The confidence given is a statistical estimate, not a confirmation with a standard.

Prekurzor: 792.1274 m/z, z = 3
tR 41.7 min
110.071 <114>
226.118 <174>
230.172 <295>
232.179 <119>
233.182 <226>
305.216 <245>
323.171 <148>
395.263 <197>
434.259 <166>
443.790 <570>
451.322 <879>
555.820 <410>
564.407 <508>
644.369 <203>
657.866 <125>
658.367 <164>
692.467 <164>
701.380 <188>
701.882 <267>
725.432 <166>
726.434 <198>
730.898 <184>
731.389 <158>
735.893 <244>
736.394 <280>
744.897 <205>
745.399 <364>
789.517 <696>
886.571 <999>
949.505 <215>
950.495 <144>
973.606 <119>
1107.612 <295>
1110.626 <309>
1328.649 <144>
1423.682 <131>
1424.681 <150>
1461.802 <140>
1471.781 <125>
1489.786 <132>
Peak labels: 451.322: y1 +K[TMTpro], 564.407: y2 +I, 692.467: y3 +Q, 789.517: y4 +P, 395.263: y4^2, 886.571: y5 +P, 443.790: y5^2, 973.606: y6 +S, 434.259: b1 +[TMTpro]-E, 1110.626: b4 +K[TMTpro]EN[Deamidated], 555.820: b4^2, 657.866: b6^2 +GF, 701.380: b7^2 +S, 744.897: b8^2 +S, 735.893: b8-18^2, 226.118: int(PQ), 323.171: int(PPQ), 305.216: cleaved tag, 658.367: b6^2+i, 701.882: b7^2+i, 736.394: b8-18^2+i, 745.399: b8^2+i
Best match: [TMTpro]-EK[TMTpro]EN[Deamidated]GFSSPPQIK[TMTpro]
Confidence: highly likely, 90%
PTMs: a TMTpro tag on the N-terminus, a TMTpro tag on K2, deamidation on N4 and a TMTpro tag on K13; Calculated monoisotopic mass: 2373.3362 Da; Precursor error: +10.2 ppm; From protein: DNA topoisomerase 1 (TOP1, P11387)

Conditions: The sample comes from Homo sapiens. The sample: material: cells. The digestion used trypsin. Fragmentation type: HCD.